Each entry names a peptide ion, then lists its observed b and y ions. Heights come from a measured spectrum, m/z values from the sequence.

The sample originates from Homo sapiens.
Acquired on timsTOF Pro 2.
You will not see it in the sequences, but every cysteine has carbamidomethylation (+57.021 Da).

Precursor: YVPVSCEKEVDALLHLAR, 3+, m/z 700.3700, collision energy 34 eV
-----
360.192;39 "b3"
397.256;16 "y7++"
496.299;53 "y4"
546.292;33 "b5"
609.383;31 "y5"
697.394;88 "y12++"
777.409;36 "y13++"
820.925;33 "y14++"
908.531;41 "y8"
918.985;100 "y16++"
968.520;70 "y17++"
1007.600;34 "y9"
1136.642;38 "y10"
1264.737;39 "y11"
1393.780;17 "y12"
-----

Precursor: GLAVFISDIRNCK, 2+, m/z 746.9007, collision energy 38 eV
-----
242.150;100 "b3"
341.218;35 "b4"
488.287;80 "b5"
577.287;32 "y4"
688.403;64 "b7"
690.372;85 "y5"
805.398;85 "y6"
892.431;57 "y7"
1005.515;36 "y8"
1152.583;52 "y9"
1251.651;32 "y10"
-----

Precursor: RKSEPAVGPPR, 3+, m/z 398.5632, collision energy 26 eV
-----
335.188;27 "b6++"
347.206;46 "y7++"
369.224;57 "y3"
426.246;100 "y4"
501.278;16 "b4"
525.314;44 "y5"
596.352;16 "y6"
598.331;25 "b5"
669.368;16 "b6"
693.404;21 "y7"
825.458;8 "b8"
-----

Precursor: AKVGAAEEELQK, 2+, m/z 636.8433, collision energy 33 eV
-----
200.139;50 "b2"
275.171;12 "y2"
299.208;21 "b3"
356.229;75 "b4"
388.255;55 "y3"
427.266;11 "b5"
498.303;10 "b6"
517.298;44 "y4"
646.341;29 "y5"
756.389;50 "b8"
775.383;100 "y6"
846.420;11 "y7"
885.431;23 "b9"
917.457;23 "y8"
974.479;44 "y9"
998.515;24 "b10"
1073.547;55 "y10"
1126.574;24 "b11"
-----

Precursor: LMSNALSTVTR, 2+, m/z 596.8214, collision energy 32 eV
-----
245.132;23 "b2"
276.167;11 "y2"
375.235;29 "y3"
446.207;14 "b4"
476.283;60 "y4"
517.244;22 "b5"
563.315;63 "y5"
676.399;100 "y6"
747.436;35 "y7"
861.479;37 "y8"
948.511;49 "y9"
1079.551;7 "y10"
-----

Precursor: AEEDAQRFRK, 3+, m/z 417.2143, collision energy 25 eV
-----
303.214;69 "y2"
367.725;13 "y5++"
403.243;100 "y6++"
450.282;25 "y3"
460.757;28 "y7++"
525.278;54 "y8++"
589.799;65 "y9++"
-----

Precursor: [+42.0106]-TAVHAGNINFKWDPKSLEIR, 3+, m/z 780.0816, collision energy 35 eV
-----
288.203;100 "y2"
314.171;70 "b3"
421.758;14 "y7++"
451.230;30 "b4"
479.272;46 "y8++"
522.267;78 "b5"
530.330;72 "y4"
572.311;72 "y9++"
579.289;57 "b6"
617.362;43 "y5"
636.359;76 "y10++"
691.354;13 "b12++"
693.331;13 "b7"
709.893;78 "y11++"
745.457;45 "y6"
748.868;61 "b13++"
806.416;51 "b8"
842.509;63 "y7"
861.442;30 "b15++"
908.989;63 "y15++"
920.458;37 "b9"
944.507;50 "y16++"
957.536;49 "y8"
961.500;33 "b17++"
1013.037;71 "y17++"
1026.021;51 "b18++"
1067.527;53 "b10"
1143.616;13 "y9"
1195.622;43 "b11"
1271.711;71 "y10"
1496.728;13 "b13"
-----

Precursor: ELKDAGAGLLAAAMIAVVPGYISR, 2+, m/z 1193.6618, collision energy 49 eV
-----
375.235;100 "y3"
595.320;15 "y5"
685.352;18 "b7"
692.373;16 "y6"
791.441;52 "y7"
968.541;75 "b10"
1039.578;16 "b11"
1074.631;16 "y10"
1181.652;36 "b13"
1205.671;39 "y11"
1347.745;37 "y13"
-----

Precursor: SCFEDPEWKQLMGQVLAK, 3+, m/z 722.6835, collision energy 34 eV
-----
331.234;44 "y3"
430.302;15 "y4"
558.334;28 "y10++"
615.382;54 "y6"
651.374;14 "y11++"
715.895;17 "y12++"
746.423;51 "y7"
764.421;100 "y13++"
859.507;48 "y8"
865.303;73 "b7"
959.990;70 "y16++"
987.566;15 "y9"
1051.383;49 "b8"
1115.661;34 "y10"
1307.536;34 "b10"
-----

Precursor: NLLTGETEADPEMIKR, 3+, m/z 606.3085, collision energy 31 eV
-----
341.218;30 "b3"
387.221;26 "y6++"
416.298;55 "y3"
480.253;60 "y8++"
547.338;46 "y4"
595.298;65 "y10++"
688.330;38 "y12++"
729.378;33 "b7"
738.854;100 "y13++"
773.434;27 "y6"
959.498;13 "y8"
1088.541;47 "y9"
1189.588;33 "y10"
1375.652;13 "y12"
-----

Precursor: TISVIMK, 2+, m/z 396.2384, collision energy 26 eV
-----
278.153;45 "y2"
391.237;100 "y3"
490.306;38 "y4"
577.338;62 "y5"
645.364;77 "b6"
690.422;61 "y6"
-----